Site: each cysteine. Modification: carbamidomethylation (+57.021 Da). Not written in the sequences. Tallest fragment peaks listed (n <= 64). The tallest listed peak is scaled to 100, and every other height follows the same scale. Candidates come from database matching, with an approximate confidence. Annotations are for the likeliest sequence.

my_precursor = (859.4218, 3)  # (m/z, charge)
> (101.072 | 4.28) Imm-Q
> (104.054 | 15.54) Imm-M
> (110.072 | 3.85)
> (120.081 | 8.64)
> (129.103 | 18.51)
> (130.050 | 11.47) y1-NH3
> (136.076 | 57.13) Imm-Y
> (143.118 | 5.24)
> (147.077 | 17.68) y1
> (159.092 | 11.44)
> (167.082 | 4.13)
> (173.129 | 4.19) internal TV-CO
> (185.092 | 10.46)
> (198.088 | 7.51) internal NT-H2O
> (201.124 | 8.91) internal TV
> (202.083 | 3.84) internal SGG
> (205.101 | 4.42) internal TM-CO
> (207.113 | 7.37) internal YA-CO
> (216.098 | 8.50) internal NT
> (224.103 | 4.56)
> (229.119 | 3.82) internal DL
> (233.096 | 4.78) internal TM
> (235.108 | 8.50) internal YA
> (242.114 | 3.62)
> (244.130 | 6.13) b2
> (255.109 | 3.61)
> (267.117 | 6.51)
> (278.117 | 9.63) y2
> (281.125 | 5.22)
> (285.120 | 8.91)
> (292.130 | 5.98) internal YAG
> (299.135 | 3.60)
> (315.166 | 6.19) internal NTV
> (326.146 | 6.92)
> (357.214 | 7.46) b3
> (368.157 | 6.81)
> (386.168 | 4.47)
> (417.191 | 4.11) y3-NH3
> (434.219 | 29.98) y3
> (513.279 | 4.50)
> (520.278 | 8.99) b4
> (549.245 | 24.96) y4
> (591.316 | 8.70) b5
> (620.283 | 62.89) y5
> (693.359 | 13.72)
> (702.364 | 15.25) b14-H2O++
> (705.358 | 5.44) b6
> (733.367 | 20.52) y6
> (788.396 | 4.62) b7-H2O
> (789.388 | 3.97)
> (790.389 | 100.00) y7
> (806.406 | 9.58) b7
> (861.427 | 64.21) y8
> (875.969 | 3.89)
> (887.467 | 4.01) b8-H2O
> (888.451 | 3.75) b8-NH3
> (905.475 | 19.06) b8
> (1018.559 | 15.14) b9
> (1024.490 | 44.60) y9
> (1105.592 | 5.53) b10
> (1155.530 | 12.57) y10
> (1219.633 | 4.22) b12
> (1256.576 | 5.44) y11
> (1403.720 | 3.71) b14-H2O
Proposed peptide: KDLYANTVLSGGTTMYAGIADRMQ
Confidence: almost certain, 99%
Modifications: none | Molecular formula: C110H178N30O37S2 | Theoretical neutral mass: 2575.2411 Da | Error: +1.0 ppm | Share of listed intensity explained: 83% | Bonds covered: 21 of 23 | Observed mass: 2575.244 Da

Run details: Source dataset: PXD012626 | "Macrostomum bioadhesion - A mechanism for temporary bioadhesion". Taxonomy: Macrostomum lignano. Sample conditions: strain: DV1; material: tail tissue; extract: deglycosylated. Digested with Lys-N. MS instrument: Q Exactive | fragmentation: HCD.